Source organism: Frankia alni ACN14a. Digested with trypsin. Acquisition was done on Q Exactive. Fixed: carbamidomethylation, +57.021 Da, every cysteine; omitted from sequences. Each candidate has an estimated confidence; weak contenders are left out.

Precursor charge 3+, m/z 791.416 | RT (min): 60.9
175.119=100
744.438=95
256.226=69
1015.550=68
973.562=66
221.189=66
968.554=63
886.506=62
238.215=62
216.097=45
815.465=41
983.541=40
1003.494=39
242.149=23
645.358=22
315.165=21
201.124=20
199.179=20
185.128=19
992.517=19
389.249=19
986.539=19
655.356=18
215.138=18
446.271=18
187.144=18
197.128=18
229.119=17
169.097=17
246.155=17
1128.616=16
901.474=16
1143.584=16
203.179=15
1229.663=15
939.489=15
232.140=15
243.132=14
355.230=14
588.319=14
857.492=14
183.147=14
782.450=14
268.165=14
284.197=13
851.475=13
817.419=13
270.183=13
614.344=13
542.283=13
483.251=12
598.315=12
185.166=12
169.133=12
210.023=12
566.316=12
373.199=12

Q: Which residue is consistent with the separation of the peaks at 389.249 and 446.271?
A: A gap of 57.022 fits glycine (G), residue mass 57.021.

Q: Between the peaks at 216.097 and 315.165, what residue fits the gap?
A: The peaks are 99.068 apart, matching valine (V) with residue mass 99.068.

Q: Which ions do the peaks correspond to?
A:
175.119 y1
216.097 b2
284.197 int. VLA
315.165 b3
389.249 y3
446.271 y4
744.438 y7
815.465 y8
886.506 y9
1015.550 y10

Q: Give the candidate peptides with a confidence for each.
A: TNVLDDDSVLATIEAAGQLGTLR [high, 99%]

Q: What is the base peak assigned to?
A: m/z 175.119, ion y1, the last residue (R), charge 1+.

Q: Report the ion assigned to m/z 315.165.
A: The peak at m/z 315.165 is the ion b3, which here means the first 3 residues (TNV), charge 1+.